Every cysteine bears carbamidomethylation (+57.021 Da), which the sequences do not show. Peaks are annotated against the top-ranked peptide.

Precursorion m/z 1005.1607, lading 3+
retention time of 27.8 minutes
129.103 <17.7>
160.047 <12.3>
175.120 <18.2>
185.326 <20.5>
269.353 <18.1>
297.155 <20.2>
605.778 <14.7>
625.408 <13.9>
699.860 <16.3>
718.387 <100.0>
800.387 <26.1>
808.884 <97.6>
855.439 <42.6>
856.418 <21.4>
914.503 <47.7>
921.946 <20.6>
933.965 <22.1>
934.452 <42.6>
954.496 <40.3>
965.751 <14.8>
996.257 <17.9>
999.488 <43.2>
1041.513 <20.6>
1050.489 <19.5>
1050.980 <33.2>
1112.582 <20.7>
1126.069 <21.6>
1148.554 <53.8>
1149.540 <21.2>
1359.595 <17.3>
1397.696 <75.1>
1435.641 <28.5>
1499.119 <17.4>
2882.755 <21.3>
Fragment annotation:
y(6)	718.387
y(8)	914.503
y(12)	1397.696
b(7)	855.439
b(8)	954.496
b(9)	1041.513
b(10)	1112.582
b(14) 2+	808.884
b(16) 2+	921.946
b(18) 2+	1050.489
b(20) 2+	1148.554
y(1)-H2O	129.103
b(14)-NH3 2+	800.387
precursor-NH3 3+	999.488
int. PAQ	297.155
Rank 1: RNNEELVVSASCKEPEQEPVPAQFQK (90%)
Modifications: only the fixed ones
Calculated mass: 3012.4611 Da
Precursor error: -0.3 ppm
Backbone bonds with an ion: 8 of 25
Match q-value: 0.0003
From protein: Zinc finger protein 512 (ZNF512, Q96ME7)
Precursor neutral mass: 3012.460 Da

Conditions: Species sampled: Homo sapiens. Sample conditions: material: cell lysate affinity pull-down. Proteins were cut into peptides with trypsin. Fragmentation: HCD; instrument: Q Exactive Plus.